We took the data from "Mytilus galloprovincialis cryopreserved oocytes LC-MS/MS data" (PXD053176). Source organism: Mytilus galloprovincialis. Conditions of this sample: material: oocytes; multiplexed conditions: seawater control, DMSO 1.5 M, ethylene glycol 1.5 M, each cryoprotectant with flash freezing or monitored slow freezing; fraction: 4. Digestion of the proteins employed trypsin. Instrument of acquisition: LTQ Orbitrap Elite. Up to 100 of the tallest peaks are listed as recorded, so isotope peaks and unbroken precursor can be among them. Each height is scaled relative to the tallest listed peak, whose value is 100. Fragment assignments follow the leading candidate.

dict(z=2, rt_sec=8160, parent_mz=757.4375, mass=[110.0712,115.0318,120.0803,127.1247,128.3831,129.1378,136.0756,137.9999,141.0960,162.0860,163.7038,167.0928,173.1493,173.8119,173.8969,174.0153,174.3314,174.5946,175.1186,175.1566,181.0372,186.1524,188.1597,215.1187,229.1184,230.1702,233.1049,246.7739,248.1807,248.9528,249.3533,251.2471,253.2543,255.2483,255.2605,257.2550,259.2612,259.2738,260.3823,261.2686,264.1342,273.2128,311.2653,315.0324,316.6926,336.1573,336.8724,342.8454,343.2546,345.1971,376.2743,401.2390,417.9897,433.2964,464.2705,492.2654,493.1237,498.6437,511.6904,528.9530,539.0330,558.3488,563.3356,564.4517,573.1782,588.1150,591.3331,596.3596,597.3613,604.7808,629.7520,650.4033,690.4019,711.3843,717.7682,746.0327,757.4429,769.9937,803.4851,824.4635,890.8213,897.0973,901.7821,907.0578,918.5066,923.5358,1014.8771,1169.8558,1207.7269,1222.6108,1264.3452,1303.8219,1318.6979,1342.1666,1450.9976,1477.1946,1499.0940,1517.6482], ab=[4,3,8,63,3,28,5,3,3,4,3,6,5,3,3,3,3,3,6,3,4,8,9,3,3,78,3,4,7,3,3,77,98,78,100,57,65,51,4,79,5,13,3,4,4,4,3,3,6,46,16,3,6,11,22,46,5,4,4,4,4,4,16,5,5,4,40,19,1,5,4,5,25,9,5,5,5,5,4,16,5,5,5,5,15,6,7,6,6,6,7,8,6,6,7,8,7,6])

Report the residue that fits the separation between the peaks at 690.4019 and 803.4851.
That is a gap of 113.0832, so it matches leucine or isoleucine (L/I) (residue mass 113.0841).

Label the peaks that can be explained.
  376.2743 y(1) +K[TMT6plex]
  433.2964 y(2) +G
  596.3596 y(3) +Y
  711.3843 y(4) +D
  824.4635 y(5) +I
  923.5358 y(6) +V
  345.1971 b(1) +[TMT6plex]-D
  492.2654 b(2) +F
  591.3331 b(3) +V
  690.4019 b(4) +V
  803.4851 b(5) +I
  918.5066 b(6) +D
  464.2705 a(2)
  563.3356 a(3)
  120.0803 immonium F
  136.0756 immonium Y
  230.1702 intact tag
  127.1247 tag reporter
  129.1378 tag reporter
  597.3613 y(3)+i

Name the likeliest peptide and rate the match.
[TMT6plex]-DFVVIDYGK[TMT6plex] (prob. 0.99)

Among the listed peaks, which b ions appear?
b1, b2, b3, b4, b5 and b6.

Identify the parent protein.
Alpha-mannosidase (MGAL_10B082216, A0A8B6DBK2), residues 608 to 616.

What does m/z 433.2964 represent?
m/z 433.2964 is assigned as y(2), that is, the last 2 residues (GK), charge 1+.